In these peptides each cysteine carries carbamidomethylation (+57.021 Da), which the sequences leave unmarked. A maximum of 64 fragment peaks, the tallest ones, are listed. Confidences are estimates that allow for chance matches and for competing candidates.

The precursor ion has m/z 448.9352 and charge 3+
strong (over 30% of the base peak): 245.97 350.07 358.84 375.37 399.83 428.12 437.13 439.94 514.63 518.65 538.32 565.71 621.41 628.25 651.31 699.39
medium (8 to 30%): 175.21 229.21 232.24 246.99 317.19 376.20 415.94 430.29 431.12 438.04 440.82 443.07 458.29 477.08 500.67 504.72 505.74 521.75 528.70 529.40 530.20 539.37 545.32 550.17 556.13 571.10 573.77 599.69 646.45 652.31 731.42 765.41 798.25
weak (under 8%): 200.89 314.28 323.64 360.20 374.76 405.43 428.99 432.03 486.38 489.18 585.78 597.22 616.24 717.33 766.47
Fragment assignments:
514.63: y10++ or b10++
699.39: b7+
430.29: y4+
317.19: y3+ or b3+
529.40: b5+
443.07: parent-H2O+++
545.32: y5+
505.74: b10-H2O++ or y10-H2O++
646.45: y6+
458.29: b9++
175.21: y1+
323.64: y6++
717.33: y7+
585.78: b12++
Proposed peptide: KTSVLVATDIAAR
Assignment confidence: 0.99
Modified residues: none
Calculated monoisotopic mass: 1343.7773 Da
Precursor error: +4.8 ppm
Explained intensity: 17%
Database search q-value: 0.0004
Protein match: ATP-dependent RNA helicase CshA (C8U37_11537, A0A2T5IGJ4)
Residues: 293-305
Observed mass: 1343.784 Da
Order taken from the database: K1-L5, I10-A12

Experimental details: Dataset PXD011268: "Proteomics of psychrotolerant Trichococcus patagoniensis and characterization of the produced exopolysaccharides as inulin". Sample species: Trichococcus patagoniensis. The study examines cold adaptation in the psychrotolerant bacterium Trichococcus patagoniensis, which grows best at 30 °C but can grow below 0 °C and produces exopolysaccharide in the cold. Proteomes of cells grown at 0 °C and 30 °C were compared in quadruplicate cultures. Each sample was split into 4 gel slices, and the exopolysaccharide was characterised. Sample details: strain: DSM 18806T; material: cells; treatment: growth at 0 °C; extract: French press lysate, in-gel tryptic digest; fraction: gel slice b. Enzyme: trypsin. The fragmentation method was CID, and the measurements were made on LTQ Orbitrap. Fragment tolerance: 0.5 m/z.